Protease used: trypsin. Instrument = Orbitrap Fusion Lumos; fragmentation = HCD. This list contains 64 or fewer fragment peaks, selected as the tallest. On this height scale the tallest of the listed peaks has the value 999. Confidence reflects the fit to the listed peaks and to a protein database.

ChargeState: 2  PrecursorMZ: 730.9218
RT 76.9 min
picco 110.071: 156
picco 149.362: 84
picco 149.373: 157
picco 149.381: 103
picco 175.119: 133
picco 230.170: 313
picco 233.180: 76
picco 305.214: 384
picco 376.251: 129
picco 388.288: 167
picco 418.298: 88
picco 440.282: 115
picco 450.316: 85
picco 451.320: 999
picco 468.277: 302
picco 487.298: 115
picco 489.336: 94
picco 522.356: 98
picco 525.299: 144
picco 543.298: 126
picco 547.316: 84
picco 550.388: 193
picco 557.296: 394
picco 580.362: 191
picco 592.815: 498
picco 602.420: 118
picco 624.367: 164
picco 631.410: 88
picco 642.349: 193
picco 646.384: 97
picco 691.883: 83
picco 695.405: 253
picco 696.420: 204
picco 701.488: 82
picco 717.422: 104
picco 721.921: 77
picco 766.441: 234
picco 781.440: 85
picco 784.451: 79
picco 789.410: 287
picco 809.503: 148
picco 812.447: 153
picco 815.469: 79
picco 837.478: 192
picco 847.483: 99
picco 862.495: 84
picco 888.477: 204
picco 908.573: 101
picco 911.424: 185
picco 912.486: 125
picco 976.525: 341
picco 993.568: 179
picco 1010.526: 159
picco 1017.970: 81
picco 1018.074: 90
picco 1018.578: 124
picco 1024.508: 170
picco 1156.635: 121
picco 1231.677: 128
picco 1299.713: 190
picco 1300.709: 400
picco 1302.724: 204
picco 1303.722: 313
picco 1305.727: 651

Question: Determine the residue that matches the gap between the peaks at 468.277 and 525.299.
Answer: The gap is 57.022, which matches glycine (G), residue mass 57.021.

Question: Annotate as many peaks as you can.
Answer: 451.320 = y1 +K[+304.2071], 580.362 = y2 +E, 766.441 = y3 +W, 837.478 = y4 +A, 993.568 = y6 +GV, 468.277 = b1 +[+304.2071]-Y, 525.299 = b2 +G, 624.367 = b3 +V, 695.405 = b4 +A, 1010.526 = b6 +WE, 440.282 = a1, 721.921 = precursor-18^2, 305.214 = whole tag

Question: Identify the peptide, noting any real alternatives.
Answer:
1) [+304.2071]-YGVAWEK[+304.2071] (99%)

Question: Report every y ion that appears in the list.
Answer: y1, y2, y3, y4 and y6.

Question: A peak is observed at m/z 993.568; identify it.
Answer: m/z 993.568 is y6: the last 6 residues (GVAWEK), charge 1+.

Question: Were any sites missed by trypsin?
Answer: None.

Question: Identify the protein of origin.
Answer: Delta(14)-sterol reductase LBR (LBR, Q14739), residues 595 to 601.